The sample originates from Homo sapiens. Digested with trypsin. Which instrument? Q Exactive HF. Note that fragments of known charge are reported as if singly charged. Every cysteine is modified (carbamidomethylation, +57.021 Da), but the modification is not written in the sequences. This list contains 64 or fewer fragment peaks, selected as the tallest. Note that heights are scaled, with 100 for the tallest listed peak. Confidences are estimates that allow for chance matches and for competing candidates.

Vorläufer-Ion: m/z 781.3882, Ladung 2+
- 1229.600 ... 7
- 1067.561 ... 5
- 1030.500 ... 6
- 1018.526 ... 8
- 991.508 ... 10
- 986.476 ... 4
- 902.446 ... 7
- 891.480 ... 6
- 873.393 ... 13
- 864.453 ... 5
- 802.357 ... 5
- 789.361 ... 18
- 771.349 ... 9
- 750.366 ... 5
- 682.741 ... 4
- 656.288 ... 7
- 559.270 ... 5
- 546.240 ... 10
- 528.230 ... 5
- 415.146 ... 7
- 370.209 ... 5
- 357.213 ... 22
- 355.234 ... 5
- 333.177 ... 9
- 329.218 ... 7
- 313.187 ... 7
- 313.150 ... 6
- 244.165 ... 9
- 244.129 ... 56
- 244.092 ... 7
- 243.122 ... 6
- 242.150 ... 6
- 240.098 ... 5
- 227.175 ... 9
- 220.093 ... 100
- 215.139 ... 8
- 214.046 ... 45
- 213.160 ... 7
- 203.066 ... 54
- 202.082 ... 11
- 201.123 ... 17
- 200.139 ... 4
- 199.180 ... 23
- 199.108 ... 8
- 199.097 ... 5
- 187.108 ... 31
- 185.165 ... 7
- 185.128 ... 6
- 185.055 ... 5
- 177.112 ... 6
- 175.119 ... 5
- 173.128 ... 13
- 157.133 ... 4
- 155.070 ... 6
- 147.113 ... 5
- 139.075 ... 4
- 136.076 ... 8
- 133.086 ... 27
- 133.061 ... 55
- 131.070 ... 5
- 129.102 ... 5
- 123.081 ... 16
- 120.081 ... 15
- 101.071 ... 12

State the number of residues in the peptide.
15 residues in total.

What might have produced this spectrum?
SGVISDTELQQALSN
Est. probability: 99%

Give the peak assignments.
101.071 is imm Q, 133.061 is y1, 157.133 is internal AL-CO, 173.128 is internal IS-CO, 185.128 is internal AL, 185.165 is internal VI-CO, 201.123 is internal IS, 202.082 is y2-H2O, 203.066 is y2-NH3, 213.160 is internal VI, 220.093 is y2, 242.150 is internal LQ, 244.129 is b3, 313.187 is internal QAL, 329.218 is a4, 333.177 is y3, 357.213 is b4, 370.209 is internal LQQ, 559.270 is b6, 771.349 is b8-H2O, 789.361 is b8, 902.446 is b9, 986.476 is y9-NH3, 1030.500 is b10, 1229.600 is b12

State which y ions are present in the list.
y1, y2 and y3.

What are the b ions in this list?
b3, b4, b6, b8, b9, b10 and b12.